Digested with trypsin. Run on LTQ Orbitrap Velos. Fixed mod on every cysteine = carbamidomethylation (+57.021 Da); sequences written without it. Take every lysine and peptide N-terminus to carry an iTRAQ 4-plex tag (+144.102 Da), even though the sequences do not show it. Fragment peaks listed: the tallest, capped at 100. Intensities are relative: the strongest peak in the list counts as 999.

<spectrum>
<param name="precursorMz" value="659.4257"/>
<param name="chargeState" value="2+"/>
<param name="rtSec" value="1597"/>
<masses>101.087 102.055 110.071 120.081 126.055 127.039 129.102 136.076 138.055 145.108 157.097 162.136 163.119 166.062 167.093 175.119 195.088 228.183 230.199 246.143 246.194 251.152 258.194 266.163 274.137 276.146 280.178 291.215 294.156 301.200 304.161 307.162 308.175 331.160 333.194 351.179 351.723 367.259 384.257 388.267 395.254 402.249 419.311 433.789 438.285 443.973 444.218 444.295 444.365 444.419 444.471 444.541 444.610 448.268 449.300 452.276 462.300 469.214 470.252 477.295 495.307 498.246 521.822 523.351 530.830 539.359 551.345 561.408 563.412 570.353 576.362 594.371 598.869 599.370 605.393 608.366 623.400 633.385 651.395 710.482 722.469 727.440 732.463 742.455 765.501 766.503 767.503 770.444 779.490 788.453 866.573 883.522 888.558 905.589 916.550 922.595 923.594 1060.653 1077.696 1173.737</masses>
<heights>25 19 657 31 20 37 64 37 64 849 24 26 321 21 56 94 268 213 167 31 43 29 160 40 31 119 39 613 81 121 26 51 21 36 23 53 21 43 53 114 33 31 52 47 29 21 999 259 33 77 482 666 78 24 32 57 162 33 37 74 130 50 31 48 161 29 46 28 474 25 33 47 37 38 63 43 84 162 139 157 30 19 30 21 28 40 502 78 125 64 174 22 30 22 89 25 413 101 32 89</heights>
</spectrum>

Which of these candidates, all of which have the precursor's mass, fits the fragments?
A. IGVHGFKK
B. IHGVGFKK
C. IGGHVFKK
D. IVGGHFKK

Answer: B

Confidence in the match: fairly confident, 90%
Peak assignments: 145.11: intact tag, 110.07: immonium H, 291.22: y1, 767.50: y4, 563.41: y2, 923.59: y6, 866.57: y5, 230.20: a1, 462.30: y6++, 530.83: y7++, 258.19: b1, 710.48: y3, 1060.65: y7, 294.16: internal HGV, 477.30: internal GFK, 452.28: b3, 384.26: y4++, 351.18: internal HGVG, 523.35: a4, 433.79: y5++, 551.35: b4, 367.26: a2, 608.37: b5, 395.25: b2, 576.36: internal VGFK, 120.08: immonium F